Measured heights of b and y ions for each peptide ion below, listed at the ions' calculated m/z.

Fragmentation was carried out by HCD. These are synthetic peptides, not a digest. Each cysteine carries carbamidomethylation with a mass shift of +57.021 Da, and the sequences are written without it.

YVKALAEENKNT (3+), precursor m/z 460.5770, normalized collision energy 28
120.066 [9800] "y1"
234.108 [1899] "y2"
263.139 [7002] "b2"
288.181 [1100] "b5(2+)"
323.700 [2800] "b6(2+)"
362.203 [3201] "y3"
388.221 [2500] "b7(2+)"
391.234 [1700] "b3"
403.188 [800] "y7(2+)"
452.742 [1000] "b8(2+)"
462.271 [4700] "b4"
476.246 [7500] "y4"
559.296 [10000] "y10(2+)"
575.355 [8101] "b5"
605.289 [7700] "y5"
608.830 [3999] "y11(2+)"
630.833 [4299] "b11(2+)"
646.392 [8799] "b6"
734.332 [4500] "y6"
775.435 [2900] "b7"
805.369 [1700] "y7"
918.453 [600] "y8"
989.490 [900] "y9"

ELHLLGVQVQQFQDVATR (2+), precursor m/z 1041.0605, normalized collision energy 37
175.119 [1600] "y1"
276.167 [400] "y2"
347.204 [600] "y3"
380.193 [10000] "b3"
446.272 [3201] "y4"
493.277 [2600] "b4"
561.299 [500] "y5"
606.361 [600] "b5"
663.382 [900] "b6"
689.358 [400] "y6"
836.426 [600] "y7"
964.485 [600] "y8"
1092.543 [800] "y9"
1191.612 [800] "y10"
1319.670 [1500] "y11"
1418.739 [600] "y12"
1475.760 [3000] "y13"
1588.844 [1801] "y14"
1701.928 [700] "y15"

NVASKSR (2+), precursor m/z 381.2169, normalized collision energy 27
175.119 [300] "y1"
214.119 [2200] "b2"
239.143 [100] "y4(2+)"
262.151 [300] "y2"
274.661 [1100] "y5(2+)"
285.156 [400] "b3"
324.195 [1000] "y6(2+)"
390.246 [400] "y3"
477.278 [2100] "y4"
548.315 [10000] "y5"
647.383 [300] "y6"

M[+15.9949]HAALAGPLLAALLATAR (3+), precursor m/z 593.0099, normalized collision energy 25
175.119 [300] "y1"
246.156 [900] "y2"
285.102 [100] "b2"
322.708 [300] "y6(2+)"
334.663 [200] "b7(2+)"
347.204 [2600] "y3"
356.139 [100] "b3"
383.189 [3401] "b8(2+)"
418.241 [6802] "y4"
427.176 [200] "b4"
439.731 [4199] "b9(2+)"
450.287 [300] "y9(2+)"
496.273 [7500] "b10(2+)"
531.325 [6299] "y5"
531.792 [10000] "b11(2+)"
540.260 [300] "b5"
555.356 [400] "y11(2+)"
567.310 [9102] "b12(2+)"
611.297 [700] "b6"
623.852 [4399] "b13(2+)"
644.409 [4500] "y6"
668.318 [2600] "b7"
680.394 [1700] "b14(2+)"
715.446 [5200] "y7"
715.913 [300] "b15(2+)"
766.437 [200] "b16(2+)"
786.483 [5498] "y8"
878.455 [4700] "b9"
899.567 [1400] "y9"
991.539 [700] "b10"
1012.651 [200] "y10"
1062.576 [400] "b11"
1133.614 [900] "b12"
1246.698 [300] "b13"

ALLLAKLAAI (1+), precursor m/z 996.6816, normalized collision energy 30
185.128 [700] "b2"
298.213 [8999] "b3"
411.297 [5698] "b4"
482.334 [5801] "b5"
515.355 [2300] "y5"
586.392 [1500] "y6"
610.429 [2900] "b6"
723.513 [10000] "b7"
794.550 [7900] "b8"
865.587 [4299] "b9"

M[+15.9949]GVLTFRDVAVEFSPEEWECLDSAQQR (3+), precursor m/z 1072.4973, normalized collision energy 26
175.119 [1100] "y1"
205.064 [500] "b2"
303.178 [1400] "y2"
304.133 [2200] "b3"
417.217 [300] "b4"
431.236 [2400] "y3"
502.273 [1300] "y4"
518.264 [900] "b5"
553.787 [3000] "b10(2+)"
589.305 [4199] "y5"
603.321 [1500] "b11(2+)"
646.788 [200] "y10(2+)"
667.842 [4900] "b12(2+)"
704.332 [4600] "y6"
741.376 [1200] "b13(2+)"
784.893 [1500] "b14(2+)"
817.416 [2400] "y7"
821.434 [100] "b7"
824.357 [10000] "y13(2+)"
867.873 [2200] "y14(2+)"
897.940 [200] "b16(2+)"
936.461 [400] "b8"
941.407 [500] "y15(2+)"
962.461 [600] "b17(2+)"
977.447 [5698] "y8"
1035.529 [1400] "b9"
1055.501 [600] "b18(2+)"
1106.490 [6099] "y9"
1120.022 [600] "b19(2+)"
1200.038 [200] "b20(2+)"
1205.635 [4299] "b11"
1256.580 [200] "b21(2+)"
1292.569 [3701] "y10"
1334.677 [2700] "b12"
1400.138 [500] "y23(2+)"
1421.611 [1600] "y11"
1456.680 [600] "y24(2+)"
1457.157 [1000] "b25(2+)"
1481.746 [2100] "b13"
1568.778 [4099] "b14"
1647.707 [4399] "y13"
1734.739 [1100] "y14"
1923.916 [200] "b17"

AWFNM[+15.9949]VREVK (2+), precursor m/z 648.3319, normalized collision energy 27
147.113 [3684] "y1"
246.181 [5791] "y2"
258.124 [10000] "b2"
405.192 [1053] "b3"
446.239 [1053] "y7(2+)"
519.774 [8423] "y8(2+)"
525.745 [2632] "b8(2+)"
531.325 [2106] "y4"
612.813 [3684] "y9(2+)"
630.393 [1578] "y5"
777.429 [1053] "y6"
891.472 [4736] "y7"
1038.540 [7368] "y8"
1050.483 [4736] "b8"
1149.551 [3684] "b9"